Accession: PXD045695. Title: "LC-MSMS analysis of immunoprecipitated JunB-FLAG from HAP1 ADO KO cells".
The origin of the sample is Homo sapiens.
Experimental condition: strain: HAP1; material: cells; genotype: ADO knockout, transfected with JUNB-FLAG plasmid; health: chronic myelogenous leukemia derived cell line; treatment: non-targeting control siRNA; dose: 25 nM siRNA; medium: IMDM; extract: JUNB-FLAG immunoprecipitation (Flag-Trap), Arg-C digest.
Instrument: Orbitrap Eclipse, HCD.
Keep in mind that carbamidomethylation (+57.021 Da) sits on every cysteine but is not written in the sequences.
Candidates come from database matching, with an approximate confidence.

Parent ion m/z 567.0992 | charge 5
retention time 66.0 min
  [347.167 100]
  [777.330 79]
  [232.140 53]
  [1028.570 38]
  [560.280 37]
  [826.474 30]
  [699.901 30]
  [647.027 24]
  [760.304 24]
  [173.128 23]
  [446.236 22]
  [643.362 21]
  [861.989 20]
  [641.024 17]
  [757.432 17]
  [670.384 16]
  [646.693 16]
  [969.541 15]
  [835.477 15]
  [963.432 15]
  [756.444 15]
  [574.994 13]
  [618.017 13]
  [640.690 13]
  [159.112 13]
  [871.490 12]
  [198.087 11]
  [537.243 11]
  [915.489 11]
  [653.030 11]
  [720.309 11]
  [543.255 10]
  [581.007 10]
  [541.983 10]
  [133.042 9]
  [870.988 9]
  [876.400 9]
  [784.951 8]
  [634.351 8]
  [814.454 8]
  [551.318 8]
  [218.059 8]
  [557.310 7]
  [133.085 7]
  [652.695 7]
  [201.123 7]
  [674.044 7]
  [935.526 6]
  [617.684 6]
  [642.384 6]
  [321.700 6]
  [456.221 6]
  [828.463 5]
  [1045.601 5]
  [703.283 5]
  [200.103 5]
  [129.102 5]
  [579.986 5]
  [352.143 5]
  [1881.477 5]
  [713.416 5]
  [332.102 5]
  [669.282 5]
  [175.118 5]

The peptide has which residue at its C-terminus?
R, arginine.

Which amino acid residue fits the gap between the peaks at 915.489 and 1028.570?
A gap of 113.081 fits leucine or isoleucine (L/I), residue mass 113.084.

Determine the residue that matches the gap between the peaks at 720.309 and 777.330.
The residue matching the gap of 57.021 is glycine (G), residue mass 57.021.

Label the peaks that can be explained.
y3 (347.167), y7 (777.330), y2 (232.140), b10 (1028.570), y5 (560.280), b16-18^2 (826.474), b13^2 (699.901), y7-17 (760.304), a2 (173.128), y4 (446.236), b12^2 (643.362), b17-18^2 (861.989), b6 (670.384), b19-18^2 (969.541), b16^2 (835.477), y9 (963.432), b14^2 (756.444), b17^2 isotope (871.490), y10-18^2 (537.243), b9 (915.489), b19^3 isotope (653.030), y6 (720.309), y5-17 (543.255), b17^3 (581.007), C(cam) immonium (133.042), b17^2 (870.988), y8 (876.400), b15^2 (784.951), b12-18^2 (634.351), b8 (814.454), GC internal (218.059), b5 (557.310), b19^3 (652.695), b2 (201.123), y6-17 (703.283), AQ internal (200.103), y6-17^2 (352.143), GCN internal (332.102), y1 (175.118)

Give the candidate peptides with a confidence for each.
SLARELSGTIKEILGTAQSVGCNVDGR (high, 99%)

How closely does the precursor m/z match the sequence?
The m/z should be 567.0994 in theory, so the error is -0.4 ppm.

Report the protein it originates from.
Large ribosomal subunit protein uL11 (RPL12, P30050), residues 120 to 146.

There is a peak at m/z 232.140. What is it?
mz=232.140; ion=y2; description=the last 2 residues (GR), charge 1+

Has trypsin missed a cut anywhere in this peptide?
2 missed: after R4 and K11.